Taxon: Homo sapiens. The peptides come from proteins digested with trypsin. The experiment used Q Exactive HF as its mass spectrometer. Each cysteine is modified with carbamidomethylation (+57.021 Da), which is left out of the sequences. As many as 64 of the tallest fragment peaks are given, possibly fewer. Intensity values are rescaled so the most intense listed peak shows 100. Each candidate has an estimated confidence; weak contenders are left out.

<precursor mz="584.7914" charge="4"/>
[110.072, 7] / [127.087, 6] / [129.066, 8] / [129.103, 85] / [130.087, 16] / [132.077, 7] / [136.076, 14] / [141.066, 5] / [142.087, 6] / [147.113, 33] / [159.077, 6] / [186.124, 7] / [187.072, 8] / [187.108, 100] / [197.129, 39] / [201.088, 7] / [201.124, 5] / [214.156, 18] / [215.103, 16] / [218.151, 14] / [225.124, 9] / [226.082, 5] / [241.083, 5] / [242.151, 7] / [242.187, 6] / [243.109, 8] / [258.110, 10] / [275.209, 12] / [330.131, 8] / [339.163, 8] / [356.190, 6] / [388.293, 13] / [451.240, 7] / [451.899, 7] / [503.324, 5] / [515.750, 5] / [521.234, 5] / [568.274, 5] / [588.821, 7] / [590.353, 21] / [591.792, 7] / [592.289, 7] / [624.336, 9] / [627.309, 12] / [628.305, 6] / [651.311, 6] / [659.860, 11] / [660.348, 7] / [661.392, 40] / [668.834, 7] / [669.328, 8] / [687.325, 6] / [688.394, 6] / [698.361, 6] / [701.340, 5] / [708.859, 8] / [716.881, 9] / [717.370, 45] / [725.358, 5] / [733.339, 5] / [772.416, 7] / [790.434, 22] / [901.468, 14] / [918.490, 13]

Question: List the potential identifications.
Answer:
1) QLNQTTGKAEEAM(ox)QEASDLKK | 99%

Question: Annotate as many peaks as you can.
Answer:
| m/z | ion |
|---|---|
| 129.103 | y1-H2O |
| 130.087 | y1-NH3 |
| 147.113 | y1 |
| 214.156 | a2 |
| 225.124 | b2-NH3 |
| 242.151 | b2 |
| 275.209 | y2 |
| 330.131 | int AEE |
| 356.190 | b3 |
| 388.293 | y3 |
| 451.240 | y8-NH3^2 |
| 503.324 | y4 |
| 568.274 | b5-NH3 |
| 590.353 | y5 |
| 591.792 | b11-H2O^2 |
| 592.289 | b11-NH3^2 |
| 627.309 | b12-H2O^2 |
| 661.392 | y6 |
| 669.328 | b6-NH3 |
| 725.358 | b7-H2O |
| 772.416 | y7-H2O |
| 790.434 | y7 |
| 901.468 | y8-NH3 |
| 918.490 | y8 |

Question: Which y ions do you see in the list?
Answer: y1, y2, y3, y4, y5, y6, y7 and y8.

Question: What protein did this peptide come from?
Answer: Isoform 3 of Dystonin (DST, Q03001-3), residues 1444 to 1464.

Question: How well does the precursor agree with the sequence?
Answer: Theory gives m/z 584.7904; the error is then +1.7 ppm.